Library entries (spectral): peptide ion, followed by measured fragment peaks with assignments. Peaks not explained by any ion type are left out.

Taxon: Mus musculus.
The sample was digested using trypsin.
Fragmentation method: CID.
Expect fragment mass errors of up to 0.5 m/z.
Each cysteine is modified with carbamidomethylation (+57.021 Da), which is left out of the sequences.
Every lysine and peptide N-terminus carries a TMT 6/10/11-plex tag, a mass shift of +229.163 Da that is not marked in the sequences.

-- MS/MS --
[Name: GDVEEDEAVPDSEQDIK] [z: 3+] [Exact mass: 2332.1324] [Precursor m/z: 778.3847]
m/z            интенсивность  отнесение
376.29         12             y1
377.35         2              y1 iso1
489.32         5              y2
502.45         14             b7^2
537.94         44             b8^2
581.02         100            y8^2
587.58         62             b9^2
604.30         3              y3
665.81         2              y10^2
732.35         3              y4
759.27         3              b5
979.83         11             b16^2
1074.35        14             b8
1075.37        7              b8 iso1
1160.47        31             y8
1173.41        37             b9
Confidence: confident